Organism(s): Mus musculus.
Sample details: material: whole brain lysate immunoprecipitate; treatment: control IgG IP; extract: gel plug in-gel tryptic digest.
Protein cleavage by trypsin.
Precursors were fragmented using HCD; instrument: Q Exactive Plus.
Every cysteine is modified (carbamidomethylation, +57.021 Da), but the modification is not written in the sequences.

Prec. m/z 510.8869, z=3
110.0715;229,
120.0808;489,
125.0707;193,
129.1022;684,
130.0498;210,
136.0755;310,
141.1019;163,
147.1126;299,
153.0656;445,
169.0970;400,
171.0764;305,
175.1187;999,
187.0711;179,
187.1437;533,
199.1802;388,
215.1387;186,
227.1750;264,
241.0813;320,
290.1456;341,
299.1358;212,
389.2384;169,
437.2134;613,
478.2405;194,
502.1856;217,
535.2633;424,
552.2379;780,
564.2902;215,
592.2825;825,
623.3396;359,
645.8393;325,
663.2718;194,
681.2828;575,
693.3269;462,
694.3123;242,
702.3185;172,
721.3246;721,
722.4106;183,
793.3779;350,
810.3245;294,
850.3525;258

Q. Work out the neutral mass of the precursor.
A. With 1.00728 as the proton mass, (m/z − 1.00728) × 3 = 1529.639 Da.

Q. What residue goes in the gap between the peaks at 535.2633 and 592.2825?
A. Gap of 57.0192 observed, consistent with residue mass 57.0215 for glycine (G).

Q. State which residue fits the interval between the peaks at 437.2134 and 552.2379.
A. Between the peaks lies a gap of 115.0245, matching aspartate (D), for which the residue mass is 115.0269.

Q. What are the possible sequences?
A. RFSSGGEEEDFDR (confident)

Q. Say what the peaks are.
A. 175.1187 = y1; 592.2825 = b6; 552.2379 = y4; 721.3246 = b7; 437.2134 = y3; 681.2828 = y5; 120.0808 = immonium F; 693.3269 = a7; 535.2633 = b5; 290.1456 = y2; 810.3245 = y6; 564.2902 = a6; 663.2718 = y5-H2O; 478.2405 = b4; 187.0711 = internal GE

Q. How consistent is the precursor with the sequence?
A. Referenced to the computed m/z of 510.8867, the error is +0.4 ppm.

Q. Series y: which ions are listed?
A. y1, y2, y3, y4, y5 and y6.

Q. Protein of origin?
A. Actin-binding LIM protein 3 (Ablim3, Q69ZX8), residues 500 to 512.

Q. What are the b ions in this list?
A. b4, b5, b6 and b7.